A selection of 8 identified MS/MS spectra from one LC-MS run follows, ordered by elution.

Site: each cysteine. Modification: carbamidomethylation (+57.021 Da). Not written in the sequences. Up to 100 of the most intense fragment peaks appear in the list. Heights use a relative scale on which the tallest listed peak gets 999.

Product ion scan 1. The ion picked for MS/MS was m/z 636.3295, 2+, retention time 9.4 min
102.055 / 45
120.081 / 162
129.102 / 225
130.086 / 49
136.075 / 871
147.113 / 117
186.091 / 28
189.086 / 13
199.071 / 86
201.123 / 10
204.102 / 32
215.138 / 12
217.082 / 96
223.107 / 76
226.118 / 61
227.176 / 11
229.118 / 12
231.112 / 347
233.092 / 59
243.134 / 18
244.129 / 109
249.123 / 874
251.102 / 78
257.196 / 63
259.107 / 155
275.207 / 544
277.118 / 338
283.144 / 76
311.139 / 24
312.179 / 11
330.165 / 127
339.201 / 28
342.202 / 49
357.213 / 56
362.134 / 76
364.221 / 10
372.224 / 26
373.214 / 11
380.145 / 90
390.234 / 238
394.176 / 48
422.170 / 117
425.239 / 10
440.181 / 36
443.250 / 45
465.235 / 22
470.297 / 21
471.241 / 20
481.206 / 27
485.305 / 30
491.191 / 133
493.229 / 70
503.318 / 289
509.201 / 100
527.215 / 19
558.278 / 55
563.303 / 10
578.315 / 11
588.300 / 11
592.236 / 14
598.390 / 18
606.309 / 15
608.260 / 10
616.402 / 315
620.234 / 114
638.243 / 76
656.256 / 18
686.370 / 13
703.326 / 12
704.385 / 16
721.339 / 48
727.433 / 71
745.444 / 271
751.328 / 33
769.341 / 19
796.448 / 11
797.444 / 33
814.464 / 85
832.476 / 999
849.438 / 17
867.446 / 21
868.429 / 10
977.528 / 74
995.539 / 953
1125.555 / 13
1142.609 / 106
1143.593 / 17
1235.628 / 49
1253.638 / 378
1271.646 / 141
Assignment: EFYSEILDKK
Confidence: very high
Error: -0.1 ppm
Residues the ladder does not order: none
Fragment matches: 102.055 a1; 120.081 immonium F; 129.102 y1-H2O; 130.086 y1-NH3; 136.075 immonium Y; 147.113 y1; 189.086 int(SE-CO); 199.071 int(SE-H2O); 201.123 int(LD-CO); 215.138 int(EI-CO); 217.082 int(SE); 223.107 int(YS-CO); 227.176 int(IL); 229.118 int(LD); 233.092 int(YS-H2O); 243.134 int(EI); 244.129 int(DK); 249.123 a2; 251.102 int(YS); 257.196 y2-H2O; 259.107 b2-H2O; 275.207 y2; 277.118 b2; 283.144 int(FY-CO); 311.139 int(FY); 330.165 int(SEI); 342.202 int(ILD); 357.213 int(LDK); 362.134 int(YSE-H2O); 364.221 y6-H2O(2+); 372.224 y3-H2O; 380.145 int(YSE); 390.234 y3; 422.170 b3-H2O; 440.181 b3; 443.250 int(SEIL); 470.297 int(ILDK); 471.241 int(EILD); 485.305 y4-H2O; 493.229 int(YSEI); 503.318 y4; 509.201 b4-H2O; 527.215 b4; 598.390 y5-H2O; 616.402 y5; 638.243 b5-H2O; 656.256 b5; 727.433 y6-H2O; 745.444 y6; 751.328 b6-H2O; 769.341 b6; 814.464 y7-H2O; 832.476 y7; 977.528 y8-H2O; 995.539 y8; 1125.555 b9; 1142.609 y9; 1271.646 p

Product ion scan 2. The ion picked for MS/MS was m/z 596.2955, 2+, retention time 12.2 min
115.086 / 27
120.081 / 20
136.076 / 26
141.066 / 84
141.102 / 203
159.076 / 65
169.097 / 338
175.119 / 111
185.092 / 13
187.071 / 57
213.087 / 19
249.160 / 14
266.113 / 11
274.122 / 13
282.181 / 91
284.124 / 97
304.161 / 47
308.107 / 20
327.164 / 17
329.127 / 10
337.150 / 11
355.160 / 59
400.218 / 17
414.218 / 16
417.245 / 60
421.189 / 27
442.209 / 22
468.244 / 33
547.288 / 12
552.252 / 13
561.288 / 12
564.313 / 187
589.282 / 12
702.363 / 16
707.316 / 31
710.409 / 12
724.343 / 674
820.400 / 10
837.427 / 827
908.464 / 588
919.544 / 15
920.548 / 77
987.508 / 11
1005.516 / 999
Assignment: ADPALCFLER
Confidence: very high
Error: +0.9 ppm
Residues the ladder does not order: A1-D2
Fragment matches: 120.081 immonium F; 141.102 int(PA-CO); 159.076 a2; 169.097 int(PA); 175.119 y1; 185.092 int(DP-CO); 187.071 b2; 213.087 int(DP); 266.113 b3-H2O; 274.122 int(LC); 282.181 int(PAL); 284.124 b3; 304.161 y2; 308.107 int(CF); 327.164 a4; 337.150 b4-H2O; 355.160 b4; 400.218 y3-NH3; 417.245 y3; 421.189 int(LCF); 442.209 int(PALC); 468.244 b5; 547.288 y4-NH3; 564.313 y4; 589.282 int(PALCF); 702.363 int(PALCFL); 707.316 y5-NH3; 724.343 y5; 820.400 y6-NH3; 837.427 y6; 908.464 y7; 987.508 y8-H2O; 1005.516 y8

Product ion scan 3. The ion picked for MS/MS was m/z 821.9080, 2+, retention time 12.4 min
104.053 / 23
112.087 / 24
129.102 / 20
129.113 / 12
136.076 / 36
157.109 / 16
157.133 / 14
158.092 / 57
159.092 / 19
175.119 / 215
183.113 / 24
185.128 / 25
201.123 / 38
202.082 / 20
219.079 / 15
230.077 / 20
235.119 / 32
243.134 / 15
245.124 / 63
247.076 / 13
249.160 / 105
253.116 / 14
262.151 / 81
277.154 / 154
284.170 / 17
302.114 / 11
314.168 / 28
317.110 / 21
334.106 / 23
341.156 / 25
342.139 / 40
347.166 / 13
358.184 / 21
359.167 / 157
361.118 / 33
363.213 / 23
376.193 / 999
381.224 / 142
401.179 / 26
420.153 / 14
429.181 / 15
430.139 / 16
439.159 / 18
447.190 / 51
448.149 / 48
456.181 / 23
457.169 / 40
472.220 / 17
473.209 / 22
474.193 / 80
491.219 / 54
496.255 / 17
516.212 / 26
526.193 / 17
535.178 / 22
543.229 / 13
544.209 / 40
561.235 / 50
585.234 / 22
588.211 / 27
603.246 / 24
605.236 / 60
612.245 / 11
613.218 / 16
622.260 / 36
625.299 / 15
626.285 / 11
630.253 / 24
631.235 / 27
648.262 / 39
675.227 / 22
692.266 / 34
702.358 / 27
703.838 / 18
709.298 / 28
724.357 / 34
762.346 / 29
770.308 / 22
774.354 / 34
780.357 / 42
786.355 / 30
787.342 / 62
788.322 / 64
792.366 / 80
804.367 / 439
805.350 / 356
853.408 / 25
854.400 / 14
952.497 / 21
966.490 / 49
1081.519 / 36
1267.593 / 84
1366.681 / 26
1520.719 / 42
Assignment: LYVWDLEVEDPHK
Confidence: high
Error: -1.5 ppm
Residues the ladder does not order: L1-Y2, H12-K13
Fragment matches: 129.102 y1-H2O; 136.076 immonium Y; 159.092 immonium W; 249.160 a2; 277.154 b2; 284.170 y2; 363.213 y3-H2O; 381.224 y3; 496.255 y4; 625.299 y5; 724.357 y6; 853.408 y7; 966.490 y8; 1081.519 y9; 1267.593 y10; 1366.681 y11

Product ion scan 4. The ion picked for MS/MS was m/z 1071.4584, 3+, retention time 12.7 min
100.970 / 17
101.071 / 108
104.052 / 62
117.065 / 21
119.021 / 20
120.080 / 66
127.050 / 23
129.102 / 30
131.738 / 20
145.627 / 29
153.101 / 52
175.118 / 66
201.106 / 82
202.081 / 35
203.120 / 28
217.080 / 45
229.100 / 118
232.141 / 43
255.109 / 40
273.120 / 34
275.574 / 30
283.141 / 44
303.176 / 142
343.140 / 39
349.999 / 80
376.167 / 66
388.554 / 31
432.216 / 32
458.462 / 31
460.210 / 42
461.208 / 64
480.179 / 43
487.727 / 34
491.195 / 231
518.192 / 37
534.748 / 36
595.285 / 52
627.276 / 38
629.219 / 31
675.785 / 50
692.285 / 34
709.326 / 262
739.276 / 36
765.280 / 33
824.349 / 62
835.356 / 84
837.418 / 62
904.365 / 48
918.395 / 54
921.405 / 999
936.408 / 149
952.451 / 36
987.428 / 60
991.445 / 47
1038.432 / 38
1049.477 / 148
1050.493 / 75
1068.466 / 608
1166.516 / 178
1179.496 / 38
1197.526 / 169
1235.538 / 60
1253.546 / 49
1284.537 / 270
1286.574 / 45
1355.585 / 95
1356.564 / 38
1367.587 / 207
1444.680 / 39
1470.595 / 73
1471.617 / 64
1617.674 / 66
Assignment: KGSQMSTDTMVSNPMFDASEFPDNYEAGR
Confidence: very high
Error: +0.0 ppm
Residues the ladder does not order: K1-D8, M10-V11, P14-M15
Fragment matches: 101.071 immonium Q; 104.052 immonium M; 120.080 immonium F; 175.118 y1; 201.106 int(PM-CO); 202.081 int(SN); 217.080 int(TD); 229.100 int(PM); 232.141 y2; 255.109 int(GSQ-H2O); 273.120 int(GSQ); 303.176 y3; 343.140 int(NPM); 376.167 int(PMF); 432.216 y4; 461.208 y8(2+); 491.195 int(PMFD); 534.748 y9(2+); 595.285 y5; 627.276 b12(2+); 675.785 b13-NH3(2+); 709.326 y6; 824.349 y7; 835.356 b8; 904.365 y8-NH3; 918.395 b9-H2O; 921.405 y8; 936.408 b9; 1068.466 y9; 1166.516 b11; 1179.496 y10-H2O; 1197.526 y10; 1235.538 b12-H2O; 1253.546 b12; 1284.537 y11; 1355.585 y12; 1367.587 b13; 1470.595 y13; 1617.674 y14

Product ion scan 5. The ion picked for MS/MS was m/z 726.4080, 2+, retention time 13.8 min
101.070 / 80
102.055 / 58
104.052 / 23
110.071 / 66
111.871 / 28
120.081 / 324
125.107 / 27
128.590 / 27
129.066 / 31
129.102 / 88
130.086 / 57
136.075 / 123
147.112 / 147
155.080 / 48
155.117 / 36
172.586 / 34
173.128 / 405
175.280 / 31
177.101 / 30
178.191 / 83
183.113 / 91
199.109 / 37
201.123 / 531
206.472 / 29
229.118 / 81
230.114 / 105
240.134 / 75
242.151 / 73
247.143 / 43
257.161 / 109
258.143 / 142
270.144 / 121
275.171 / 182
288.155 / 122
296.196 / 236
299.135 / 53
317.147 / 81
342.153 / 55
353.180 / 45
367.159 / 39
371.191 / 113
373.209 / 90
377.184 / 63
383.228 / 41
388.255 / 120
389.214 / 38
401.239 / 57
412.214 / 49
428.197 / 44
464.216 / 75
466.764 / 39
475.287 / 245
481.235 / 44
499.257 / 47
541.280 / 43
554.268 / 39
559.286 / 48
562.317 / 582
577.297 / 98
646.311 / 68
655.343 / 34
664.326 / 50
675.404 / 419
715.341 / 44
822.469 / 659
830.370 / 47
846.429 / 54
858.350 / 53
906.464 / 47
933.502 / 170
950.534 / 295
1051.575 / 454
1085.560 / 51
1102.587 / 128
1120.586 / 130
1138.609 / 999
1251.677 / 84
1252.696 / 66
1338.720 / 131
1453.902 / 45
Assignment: LSISTQFLSSLQK
Confidence: very high
Error: -1.2 ppm
Residues the ladder does not order: none
Fragment matches: 101.070 immonium Q; 120.081 immonium F; 129.102 y1-H2O; 130.086 y1-NH3; 147.112 y1; 173.128 a2; 183.113 b2-H2O; 201.123 b2; 230.114 int(TQ); 242.151 int(LQ); 257.161 y2-H2O; 258.143 y2-NH3; 270.144 int(SIS-H2O); 275.171 y2; 288.155 int(SIS); 296.196 b3-H2O; 299.135 int(STQ-H2O); 317.147 int(STQ); 377.184 int(TQF); 383.228 b4-H2O; 388.255 y3; 389.214 int(QFL); 401.239 b4; 464.216 int(STQF); 466.764 y8-H2O(2+); 475.287 y4; 562.317 y5; 675.404 y6; 822.469 y7; 933.502 y8-NH3; 950.534 y8; 1051.575 y9; 1120.586 y10-H2O; 1138.609 y10; 1338.720 y12

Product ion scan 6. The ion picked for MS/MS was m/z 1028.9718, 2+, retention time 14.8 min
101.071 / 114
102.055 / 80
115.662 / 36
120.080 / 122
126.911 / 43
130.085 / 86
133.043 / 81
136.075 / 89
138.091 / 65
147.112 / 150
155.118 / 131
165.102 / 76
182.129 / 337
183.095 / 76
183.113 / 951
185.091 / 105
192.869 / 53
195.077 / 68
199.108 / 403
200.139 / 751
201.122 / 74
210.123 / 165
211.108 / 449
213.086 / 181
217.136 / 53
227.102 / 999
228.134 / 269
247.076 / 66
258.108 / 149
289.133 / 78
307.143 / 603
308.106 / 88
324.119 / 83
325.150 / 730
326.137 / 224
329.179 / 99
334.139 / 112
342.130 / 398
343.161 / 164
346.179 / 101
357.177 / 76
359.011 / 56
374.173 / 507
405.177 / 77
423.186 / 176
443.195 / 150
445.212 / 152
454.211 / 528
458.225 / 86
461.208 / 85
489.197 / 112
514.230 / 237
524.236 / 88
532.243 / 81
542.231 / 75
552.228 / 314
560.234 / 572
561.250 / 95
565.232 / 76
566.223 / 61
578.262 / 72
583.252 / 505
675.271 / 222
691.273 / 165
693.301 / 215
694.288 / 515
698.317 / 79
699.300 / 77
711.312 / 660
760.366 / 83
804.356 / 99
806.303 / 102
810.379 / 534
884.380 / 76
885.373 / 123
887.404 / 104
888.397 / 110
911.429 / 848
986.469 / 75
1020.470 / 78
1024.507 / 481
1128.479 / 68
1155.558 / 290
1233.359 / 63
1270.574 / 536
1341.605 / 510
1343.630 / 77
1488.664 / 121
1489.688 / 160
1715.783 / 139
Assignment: QVDPEFADMITVQEFCK
Confidence: very high
Error: +0.4 ppm
Residues the ladder does not order: Q1-V2, P4-E5
Fragment matches: 101.071 a1; 102.055 immonium E; 120.080 immonium F; 130.085 y1-NH3; 133.043 immonium C(cam); 147.112 y1; 183.113 int(TV-H2O); 185.091 int(DP-CO); 199.108 int(PE-CO); 200.139 a2; 201.122 int(TV); 210.123 b2-H2O; 211.108 b2-NH3; 213.086 int(DP); 227.102 int(PE); 228.134 b2; 247.076 int(DM); 258.108 int(QE); 289.133 y2-H2O; 307.143 y2; 308.106 int(FC); 324.119 int(DPE-H2O); 325.150 b3-H2O; 326.137 b3-NH3; 329.179 int(TVQ); 334.139 int(FAD); 342.130 int(DPE); 343.161 b3; 346.179 int(MIT); 357.177 int(VQE); 374.173 int(PEF); 405.177 int(QEF); 423.186 b4-NH3; 454.211 y3; 458.225 int(TVQE); 461.208 int(DMIT); 489.197 int(DPEF); 552.228 b5-NH3; 560.234 int(PEFAD); 566.223 y4-NH3; 583.252 y4; 691.273 int(PEFADM); 693.301 y5-H2O; 694.288 y5-NH3; 698.317 b6-H2O; 699.300 b6-NH3; 711.312 y5; 810.379 y6; 884.380 b8-H2O; 885.373 b8-NH3; 911.429 y7; 1020.470 p-NH3(2+); 1024.507 y8; 1155.558 y9; 1270.574 y10; 1341.605 y11; 1488.664 y12

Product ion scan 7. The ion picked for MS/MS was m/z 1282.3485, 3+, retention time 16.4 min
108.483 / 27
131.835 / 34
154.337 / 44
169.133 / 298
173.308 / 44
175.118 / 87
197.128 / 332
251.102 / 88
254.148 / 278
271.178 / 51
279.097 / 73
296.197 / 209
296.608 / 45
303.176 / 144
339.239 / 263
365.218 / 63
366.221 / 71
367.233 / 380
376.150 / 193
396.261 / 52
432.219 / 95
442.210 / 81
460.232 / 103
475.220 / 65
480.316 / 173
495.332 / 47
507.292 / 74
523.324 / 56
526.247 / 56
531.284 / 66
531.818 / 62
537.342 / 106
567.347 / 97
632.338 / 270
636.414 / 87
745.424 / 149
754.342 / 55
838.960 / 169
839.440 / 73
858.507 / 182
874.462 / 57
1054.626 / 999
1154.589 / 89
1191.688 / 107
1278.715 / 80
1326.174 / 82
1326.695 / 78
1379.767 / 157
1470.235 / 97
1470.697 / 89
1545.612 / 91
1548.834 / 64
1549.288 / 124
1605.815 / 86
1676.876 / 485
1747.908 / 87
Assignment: LGVPVGILSAGMVASSVGQICTAPAETSHPVLLTVEQR
Confidence: high
Error: +0.3 ppm
Residues the ladder does not order: L1-P4, V5-G6, L8-V13, A14-T22, P24-E26, P30-V31
Fragment matches: 169.133 int(VP-CO); 175.118 y1; 197.128 int(VP); 254.148 int(GVP); 296.197 int(VPV); 303.176 y2; 339.239 a4; 367.233 b4; 432.219 y3; 480.316 int(PVGIL); 495.332 a6; 523.324 b6; 531.284 y4; 567.347 int(PVGILS); 632.338 y5; 636.414 b7; 745.424 y6; 838.960 y15(2+); 858.507 y7; 874.462 y16(2+); 1054.626 y9; 1191.688 y10; 1278.715 y11; 1326.174 y25(2+); 1379.767 y12; 1676.876 y15; 1747.908 y16

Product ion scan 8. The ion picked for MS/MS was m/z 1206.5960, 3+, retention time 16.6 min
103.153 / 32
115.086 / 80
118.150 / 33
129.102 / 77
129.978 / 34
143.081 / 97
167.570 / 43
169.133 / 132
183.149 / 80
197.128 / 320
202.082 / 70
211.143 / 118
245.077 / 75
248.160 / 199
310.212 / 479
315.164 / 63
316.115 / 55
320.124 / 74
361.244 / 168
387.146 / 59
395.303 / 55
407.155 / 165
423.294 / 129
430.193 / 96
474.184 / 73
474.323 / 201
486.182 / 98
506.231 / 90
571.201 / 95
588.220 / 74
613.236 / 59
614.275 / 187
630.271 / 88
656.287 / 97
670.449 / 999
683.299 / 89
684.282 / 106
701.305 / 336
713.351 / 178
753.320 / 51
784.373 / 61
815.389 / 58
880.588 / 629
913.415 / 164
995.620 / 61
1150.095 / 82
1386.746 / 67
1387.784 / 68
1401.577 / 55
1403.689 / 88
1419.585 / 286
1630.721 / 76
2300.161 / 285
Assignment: AAEDSNLISGFDVPEGSDKVAEDEFDPIPVLITK
Confidence: high
Error: -0.3 ppm
Residues the ladder does not order: E3-D4, I8-V13, P14-E22, D23-F25, P27-I28, P29-V30, T33-K34
Fragment matches: 115.086 a2; 129.102 y1-H2O; 143.081 b2; 169.133 int(VP-CO); 183.149 int(PI-CO); 197.128 int(VP); 202.082 int(SN); 211.143 int(PI); 245.077 int(ED); 248.160 y2; 310.212 int(IPV); 315.164 int(SNL); 316.115 int(AED); 320.124 int(GFD); 361.244 y3; 387.146 b4; 407.155 int(SGFD); 423.294 int(IPVL); 430.193 int(DSNL); 474.184 b5; 474.323 y4; 486.182 int(PEGSD); 571.201 b6-NH3; 588.220 b6; 614.275 int(PEGSDK); 670.449 y6; 683.299 b7-H2O; 684.282 b7-NH3; 701.305 b7; 880.588 y8; 995.620 y9; 1150.095 y21(2+); 1386.746 y12

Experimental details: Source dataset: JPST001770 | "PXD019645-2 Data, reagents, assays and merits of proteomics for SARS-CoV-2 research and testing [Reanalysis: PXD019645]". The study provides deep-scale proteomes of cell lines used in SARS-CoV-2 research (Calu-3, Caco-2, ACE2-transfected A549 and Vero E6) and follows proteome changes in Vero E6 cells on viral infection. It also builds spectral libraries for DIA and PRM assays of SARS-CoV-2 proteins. Cell line proteomes, deep-scale with peptide fractionation; LC-MS/MS on an Orbitrap Fusion Lumos; reanalysed with MaxQuant. Protein cleavage by trypsin. Data acquired on Orbitrap Fusion Lumos.